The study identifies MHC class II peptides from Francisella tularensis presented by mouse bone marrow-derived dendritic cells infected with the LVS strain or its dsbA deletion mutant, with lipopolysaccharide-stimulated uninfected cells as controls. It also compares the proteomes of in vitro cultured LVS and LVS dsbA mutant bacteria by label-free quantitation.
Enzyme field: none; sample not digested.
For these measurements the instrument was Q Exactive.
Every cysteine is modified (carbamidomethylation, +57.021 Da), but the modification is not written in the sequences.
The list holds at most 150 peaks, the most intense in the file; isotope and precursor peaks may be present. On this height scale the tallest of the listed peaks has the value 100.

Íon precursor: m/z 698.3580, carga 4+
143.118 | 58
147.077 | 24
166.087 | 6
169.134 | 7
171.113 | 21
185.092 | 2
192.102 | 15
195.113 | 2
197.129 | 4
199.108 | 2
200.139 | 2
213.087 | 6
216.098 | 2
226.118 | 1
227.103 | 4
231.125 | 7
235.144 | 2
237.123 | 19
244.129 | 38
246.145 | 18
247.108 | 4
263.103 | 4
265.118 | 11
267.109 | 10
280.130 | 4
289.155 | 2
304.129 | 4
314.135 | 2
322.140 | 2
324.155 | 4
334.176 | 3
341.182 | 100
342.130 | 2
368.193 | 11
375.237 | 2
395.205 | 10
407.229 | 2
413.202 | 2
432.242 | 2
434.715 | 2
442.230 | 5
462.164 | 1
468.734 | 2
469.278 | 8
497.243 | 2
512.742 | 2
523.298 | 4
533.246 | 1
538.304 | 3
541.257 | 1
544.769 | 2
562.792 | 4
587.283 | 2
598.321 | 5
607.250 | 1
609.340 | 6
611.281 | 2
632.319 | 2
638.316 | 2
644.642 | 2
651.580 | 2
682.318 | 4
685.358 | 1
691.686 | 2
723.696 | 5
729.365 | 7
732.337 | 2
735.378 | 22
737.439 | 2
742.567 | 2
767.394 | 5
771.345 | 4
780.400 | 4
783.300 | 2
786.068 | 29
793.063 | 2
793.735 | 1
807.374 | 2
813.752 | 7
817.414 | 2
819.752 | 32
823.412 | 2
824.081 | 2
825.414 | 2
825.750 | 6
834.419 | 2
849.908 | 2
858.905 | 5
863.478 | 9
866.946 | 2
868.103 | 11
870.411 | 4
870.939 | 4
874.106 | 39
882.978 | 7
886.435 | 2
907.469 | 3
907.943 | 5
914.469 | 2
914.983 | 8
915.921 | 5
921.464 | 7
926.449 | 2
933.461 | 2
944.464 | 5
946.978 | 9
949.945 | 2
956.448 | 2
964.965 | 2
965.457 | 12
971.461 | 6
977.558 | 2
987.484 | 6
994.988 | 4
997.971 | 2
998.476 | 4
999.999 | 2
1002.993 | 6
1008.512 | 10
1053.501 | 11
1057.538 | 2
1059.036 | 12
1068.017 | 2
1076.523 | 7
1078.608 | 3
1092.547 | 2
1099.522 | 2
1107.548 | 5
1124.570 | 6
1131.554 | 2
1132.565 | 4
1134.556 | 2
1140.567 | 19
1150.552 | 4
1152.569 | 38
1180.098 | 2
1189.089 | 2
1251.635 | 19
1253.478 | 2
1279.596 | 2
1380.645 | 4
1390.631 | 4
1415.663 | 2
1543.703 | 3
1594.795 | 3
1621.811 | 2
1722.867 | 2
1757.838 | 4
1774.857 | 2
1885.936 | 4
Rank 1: AVYTGLNTRSQETYETLKHEKPPQ
Assignment confidence: 0.99
Monoisotopic mass: 2789.3984 Da; Share of listed intensity explained: 53%; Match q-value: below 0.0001; Protein's organism: Mus musculus; Order not fixed by the main ion series: A1-V2, G5-L6, N7-T13, Y14-L17
Annotated peaks: 143.118 -> a2; 147.077 -> y1; 171.113 -> b2; 195.113 -> PP internal; 216.098 -> NT internal; 226.118 -> y2-H2O; 227.103 -> y2-NH3; 235.144 -> y4^2; 237.123 -> YT-CO internal; 244.129 -> y2; 247.108 -> YT-H2O internal; 265.118 -> YT internal; 267.109 -> HE internal; 304.129 -> YTG-H2O internal; 322.140 -> YTG internal; 324.155 -> y3-NH3; 334.176 -> b3; 341.182 -> y3; 368.193 -> y6^2; 395.205 -> KHE internal; 432.242 -> y7^2; 469.278 -> y4; 523.298 -> KHEK internal; 598.321 -> y5; 685.358 -> y11^2; 729.365 -> y18^3; 735.378 -> y6; 786.068 -> y20^3; 817.414 -> b21^3; 819.752 -> y21^3; 863.478 -> y7; 874.106 -> y22^3; 1152.569 -> b20-H2O^2